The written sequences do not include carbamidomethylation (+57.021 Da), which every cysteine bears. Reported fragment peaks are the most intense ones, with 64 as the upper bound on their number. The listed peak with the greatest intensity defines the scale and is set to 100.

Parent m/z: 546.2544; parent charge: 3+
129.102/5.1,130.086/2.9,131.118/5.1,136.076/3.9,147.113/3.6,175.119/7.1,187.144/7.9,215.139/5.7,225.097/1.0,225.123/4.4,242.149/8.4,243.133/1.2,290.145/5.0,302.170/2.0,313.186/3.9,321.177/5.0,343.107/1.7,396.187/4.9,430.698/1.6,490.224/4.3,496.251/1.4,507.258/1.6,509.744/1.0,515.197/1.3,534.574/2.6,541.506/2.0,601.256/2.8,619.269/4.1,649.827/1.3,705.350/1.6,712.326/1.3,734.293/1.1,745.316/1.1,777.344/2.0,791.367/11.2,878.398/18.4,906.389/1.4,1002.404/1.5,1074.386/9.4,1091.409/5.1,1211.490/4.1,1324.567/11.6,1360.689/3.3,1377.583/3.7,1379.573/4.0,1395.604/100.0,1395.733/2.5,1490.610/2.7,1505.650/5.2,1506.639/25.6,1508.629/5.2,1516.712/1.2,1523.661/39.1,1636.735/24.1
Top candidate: IQALQQQADEAEDR with a sodium ion in place of a proton (+21.982 Da) (unlocalised) (0.90)
Annotation: y1 175.12, y2 290.15, y4 490.22, y5 619.27, y10 1211.49, y11 1324.57, y12 1395.60, y13 1523.66, b2 242.15, b3 313.19, y5-H2O 601.26, y12-H2O 1377.58, y13-H2O 1505.65, y13-NH3 1506.64, b2-NH3 225.12

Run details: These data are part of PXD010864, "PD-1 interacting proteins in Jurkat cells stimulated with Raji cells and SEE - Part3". The sample derives from Homo sapiens. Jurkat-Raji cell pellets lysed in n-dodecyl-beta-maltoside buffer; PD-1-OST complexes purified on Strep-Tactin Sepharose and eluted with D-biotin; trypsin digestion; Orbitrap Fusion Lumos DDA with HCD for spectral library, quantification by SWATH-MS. Sample details: strain: Jurkat T cells with Raji B cells; material: cell lysate; extract: Strep-Tactin affinity purification of PD-1 complexes. The peptides result from digestion with trypsin. The peptides were measured on Orbitrap Fusion Lumos. Fragment peaks have been charge-reduced to 1+ wherever their charge could be determined.